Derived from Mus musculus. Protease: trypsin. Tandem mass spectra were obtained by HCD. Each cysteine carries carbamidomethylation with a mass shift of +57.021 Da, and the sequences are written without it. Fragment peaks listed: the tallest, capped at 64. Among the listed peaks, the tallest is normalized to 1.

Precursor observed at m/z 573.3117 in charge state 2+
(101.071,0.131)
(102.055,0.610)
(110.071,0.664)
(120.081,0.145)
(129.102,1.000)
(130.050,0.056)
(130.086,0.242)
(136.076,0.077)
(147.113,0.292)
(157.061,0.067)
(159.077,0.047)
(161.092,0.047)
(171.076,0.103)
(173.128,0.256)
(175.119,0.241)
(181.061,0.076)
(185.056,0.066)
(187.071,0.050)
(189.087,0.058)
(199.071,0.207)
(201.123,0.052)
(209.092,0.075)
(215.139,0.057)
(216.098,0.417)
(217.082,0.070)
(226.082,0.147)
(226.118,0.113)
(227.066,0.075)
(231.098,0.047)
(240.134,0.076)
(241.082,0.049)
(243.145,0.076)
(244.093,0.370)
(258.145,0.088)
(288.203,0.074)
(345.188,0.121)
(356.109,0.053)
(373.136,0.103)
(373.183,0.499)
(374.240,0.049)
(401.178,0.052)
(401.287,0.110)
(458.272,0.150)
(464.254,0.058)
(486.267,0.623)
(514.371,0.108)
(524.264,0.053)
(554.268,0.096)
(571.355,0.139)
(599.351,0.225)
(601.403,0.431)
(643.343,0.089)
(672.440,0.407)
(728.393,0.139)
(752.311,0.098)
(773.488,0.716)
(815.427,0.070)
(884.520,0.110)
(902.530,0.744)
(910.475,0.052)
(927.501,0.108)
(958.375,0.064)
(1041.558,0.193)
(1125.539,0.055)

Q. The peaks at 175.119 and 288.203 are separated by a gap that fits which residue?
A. Spacing 113.084 -> leucine or isoleucine (L/I), residue mass 113.084.

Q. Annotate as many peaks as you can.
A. y1 at 175.119 | y2 at 288.203 | y3 at 401.287 | y4 at 514.371 | y5 at 601.403 | y6 at 672.440 | y7 at 773.488 | y8 at 902.530 | b2 at 244.093 | b3 at 373.136 | y8-H2O at 884.520 | b2-H2O at 226.082 | b2-NH3 at 227.066 | b3-NH3 at 356.109 | a2 at 216.098 | imm. E at 102.055

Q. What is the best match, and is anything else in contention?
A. NEETASLLLR
Chance of being right: 99%
Other possibilities: -

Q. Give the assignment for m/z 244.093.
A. The ion b2 accounts for m/z 244.093: the first 2 residues (NE), charge 1+.

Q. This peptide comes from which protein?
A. Carboxylesterase 1C (Ces1c, P23953), residues 361 to 370 (other genes whose proteins hold it: 1).

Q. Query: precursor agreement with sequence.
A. The error is 0.0 ppm, given a calculated m/z of 573.3117.

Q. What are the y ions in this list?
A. y1, y2, y3, y4, y5, y6, y7 and y8.